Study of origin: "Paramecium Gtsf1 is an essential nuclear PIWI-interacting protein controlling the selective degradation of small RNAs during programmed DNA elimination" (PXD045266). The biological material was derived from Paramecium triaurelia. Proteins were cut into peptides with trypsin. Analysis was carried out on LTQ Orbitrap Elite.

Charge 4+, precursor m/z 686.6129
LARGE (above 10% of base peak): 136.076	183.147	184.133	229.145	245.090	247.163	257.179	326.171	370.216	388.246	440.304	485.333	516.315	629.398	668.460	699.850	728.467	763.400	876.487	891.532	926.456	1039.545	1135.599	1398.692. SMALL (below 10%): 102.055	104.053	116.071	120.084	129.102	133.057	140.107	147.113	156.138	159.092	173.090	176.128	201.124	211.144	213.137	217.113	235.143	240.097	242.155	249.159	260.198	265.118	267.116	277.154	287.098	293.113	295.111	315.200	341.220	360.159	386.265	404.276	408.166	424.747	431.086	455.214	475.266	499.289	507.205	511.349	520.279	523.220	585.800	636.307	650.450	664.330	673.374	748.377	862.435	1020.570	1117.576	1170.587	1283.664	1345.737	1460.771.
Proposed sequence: KKDYEVIYMIDPIDEYVIQQLK
ID confidence: 50%
Next best: KKDYEVLYMIDPIDEYVIQQLK (confidence 50%)
What each peak is, assuming the first: {"immonium E": 102.055, "immonium M": 104.053, "b2^2": 129.102, "immonium Y": 136.076, "y1": 147.113, "internal PI": 211.144, "internal IY-CO": 249.159, "y2": 260.198, "internal YE-CO": 265.118, "internal YM-CO": 267.116, "internal IY": 277.154, "internal YE": 293.113, "internal YM": 295.111, "y5^2": 315.200, "internal IDP": 326.171, "internal VIQ": 341.220, "internal MID": 360.159, "internal PIDE": 455.214, "y4-NH3": 499.289, "internal DYEV": 507.205, "y4": 516.315, "b8^2": 520.279, "internal YMID": 523.220, "b9^2": 585.800, "y5": 629.398, "b5": 664.330, "y11^2": 673.374, "b11^2": 699.850, "y6": 728.467, "b12^2": 748.377, "b6": 763.400, "b14^2": 862.435, "b7": 876.487, "y7": 891.532, "y8": 1020.570, "b8": 1039.545, "y9-H2O": 1117.576, "y9": 1135.599, "b9": 1170.587, "b10": 1283.664, "y11": 1345.737, "b11": 1398.692, "y12": 1460.771}